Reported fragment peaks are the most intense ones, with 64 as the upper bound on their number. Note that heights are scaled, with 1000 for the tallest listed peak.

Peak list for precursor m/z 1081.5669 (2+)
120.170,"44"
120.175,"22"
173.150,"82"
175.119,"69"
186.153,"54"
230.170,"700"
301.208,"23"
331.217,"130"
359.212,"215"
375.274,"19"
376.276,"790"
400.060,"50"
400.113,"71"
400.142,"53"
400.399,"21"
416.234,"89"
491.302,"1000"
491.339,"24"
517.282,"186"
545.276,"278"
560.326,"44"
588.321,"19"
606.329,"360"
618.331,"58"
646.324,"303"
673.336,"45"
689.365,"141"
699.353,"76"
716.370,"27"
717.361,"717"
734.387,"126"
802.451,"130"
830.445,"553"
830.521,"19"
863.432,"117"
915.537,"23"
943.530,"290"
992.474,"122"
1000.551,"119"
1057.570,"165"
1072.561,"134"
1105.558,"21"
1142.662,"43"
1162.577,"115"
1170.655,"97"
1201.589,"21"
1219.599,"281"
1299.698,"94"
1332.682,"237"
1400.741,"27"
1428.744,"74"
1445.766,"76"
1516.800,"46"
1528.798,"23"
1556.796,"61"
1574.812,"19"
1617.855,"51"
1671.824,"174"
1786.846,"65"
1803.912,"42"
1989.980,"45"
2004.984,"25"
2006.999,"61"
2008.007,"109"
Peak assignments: {"y1": 376.276, "y2": 491.302, "y3": 606.329, "y4": 734.387, "y5": 863.432, "y6": 992.474, "y7": 1105.558, "y8": 1162.577, "y9": 1219.599, "y10": 1332.682, "y11": 1445.766, "y12": 1516.800, "y13": 1617.855, "y15": 1803.912, "b1": 359.212, "b2": 416.234, "b3": 545.276, "b4": 646.324, "b5": 717.361, "b6": 830.445, "b7": 943.530, "b8": 1000.551, "b9": 1057.570, "b10": 1170.655, "b11": 1299.698, "b12": 1428.744, "b13": 1556.796, "b14": 1671.824, "b15": 1786.846, "y3-18": 588.321, "y4-18": 716.370, "y9-18": 1201.589, "b5-18": 699.353, "a1": 331.217, "a3": 517.282, "a4": 618.331, "a5": 689.365, "a6": 802.451, "a7": 915.537, "a10": 1142.662, "a12": 1400.741, "a13": 1528.798, "p-18^2": 1072.561, "intact tag": 230.170}
Proposed sequence: [TMT6plex]-EGETAILGGIEEQN[Deamidated]DK[TMT6plex]
ID confidence: confident
Runners-up: none
Calculated monoisotopic mass: 2161.1156 Da | Precursor neutral mass: 2161.119 Da

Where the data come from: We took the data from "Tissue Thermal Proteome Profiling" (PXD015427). The specimen is from Rattus norvegicus. Digest: trypsin. Which instrument and fragmentation? Q Exactive and HCD.